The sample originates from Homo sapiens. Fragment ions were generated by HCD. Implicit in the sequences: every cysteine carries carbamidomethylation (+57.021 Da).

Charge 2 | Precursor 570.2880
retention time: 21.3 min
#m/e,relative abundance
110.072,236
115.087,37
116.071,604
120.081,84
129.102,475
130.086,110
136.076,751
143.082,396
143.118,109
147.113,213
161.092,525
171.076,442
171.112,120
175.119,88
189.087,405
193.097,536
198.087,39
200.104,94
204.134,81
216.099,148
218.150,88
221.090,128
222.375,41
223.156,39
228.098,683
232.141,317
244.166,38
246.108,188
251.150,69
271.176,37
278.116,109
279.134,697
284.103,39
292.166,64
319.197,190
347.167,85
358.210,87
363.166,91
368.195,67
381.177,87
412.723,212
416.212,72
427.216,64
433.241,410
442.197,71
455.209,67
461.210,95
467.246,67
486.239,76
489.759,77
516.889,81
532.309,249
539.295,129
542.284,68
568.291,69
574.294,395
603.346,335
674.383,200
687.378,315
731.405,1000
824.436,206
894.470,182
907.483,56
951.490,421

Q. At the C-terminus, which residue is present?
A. Lysine, written K.

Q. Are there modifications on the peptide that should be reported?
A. No reportable modification.

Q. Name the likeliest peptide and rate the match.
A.
1. STGYGAAVNTAK: 0.99

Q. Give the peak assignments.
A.
115.087  int AA-CO
129.102  y1-H2O
130.086  y1-NH3
136.076  immonium Y
143.082  int AA
143.118  int AV-CO
147.113  y1
161.092  a2
171.076  b2-H2O
171.112  int AV
189.087  b2
193.097  int GY-CO
198.087  int NT-H2O
200.104  int GAA
216.099  int NT
218.150  y2
221.090  int GY
228.098  b3-H2O
246.108  b3
278.116  int GYG
319.197  y3
363.166  int YGAA
416.212  y4-NH3
433.241  y4
467.246  y10-H2O++
532.309  y5
603.346  y6
674.383  y7
731.405  y8
894.470  y9
951.490  y10

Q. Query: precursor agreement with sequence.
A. Calculated m/z: 570.2882; error: -0.4 ppm.

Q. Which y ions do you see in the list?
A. y1, y2, y3, y4, y5, y6, y7, y8, y9 and y10.